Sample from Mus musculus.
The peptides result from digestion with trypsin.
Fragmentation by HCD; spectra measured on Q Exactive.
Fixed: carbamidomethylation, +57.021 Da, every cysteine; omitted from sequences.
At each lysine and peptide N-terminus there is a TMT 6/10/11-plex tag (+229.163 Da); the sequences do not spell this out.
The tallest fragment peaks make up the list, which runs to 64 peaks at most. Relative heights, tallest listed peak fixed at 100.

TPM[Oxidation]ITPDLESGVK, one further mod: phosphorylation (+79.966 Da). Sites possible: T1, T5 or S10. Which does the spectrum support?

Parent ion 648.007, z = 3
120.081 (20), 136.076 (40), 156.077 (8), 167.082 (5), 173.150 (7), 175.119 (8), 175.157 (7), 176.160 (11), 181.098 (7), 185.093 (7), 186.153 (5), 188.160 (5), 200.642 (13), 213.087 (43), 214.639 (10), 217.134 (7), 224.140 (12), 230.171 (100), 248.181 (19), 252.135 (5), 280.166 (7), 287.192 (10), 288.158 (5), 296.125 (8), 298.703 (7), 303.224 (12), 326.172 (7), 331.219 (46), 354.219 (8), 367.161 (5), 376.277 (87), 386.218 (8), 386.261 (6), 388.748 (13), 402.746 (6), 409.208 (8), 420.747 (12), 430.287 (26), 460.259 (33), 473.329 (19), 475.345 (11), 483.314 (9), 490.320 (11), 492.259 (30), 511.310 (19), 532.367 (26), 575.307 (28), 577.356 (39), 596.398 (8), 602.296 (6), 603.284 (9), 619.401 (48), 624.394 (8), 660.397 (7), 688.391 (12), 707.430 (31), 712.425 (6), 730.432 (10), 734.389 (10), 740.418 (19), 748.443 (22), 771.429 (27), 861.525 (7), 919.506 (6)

The modification is assigned to T5: TPM[Oxidation]IT[Phospho]PDLESGVK. The ion evidence from b1 at 331.219, b3 at 575.307 and b4 at 688.391 matches a modified T5 and not a modification on T1. What is seen for y4 at 619.401, y5 at 748.443 and y6 at 861.525 fits T5 and does not fit S10.

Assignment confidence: almost certain, 99%
Peak annotations: 376.277 [y1] | 475.345 [y2] | 532.367 [y3] | 619.401 [y4] | 748.443 [y5] | 861.525 [y6] | 331.219 [b1] | 575.307 [b3] | 688.391 [b4] | 730.432 [y5-18] | 511.310 [b3-64] | 624.394 [b4-64] | 771.429 [b5-98] | 303.224 [a1] | 660.397 [a4] | 326.172 [PDL internal] | 230.171 [tag ion]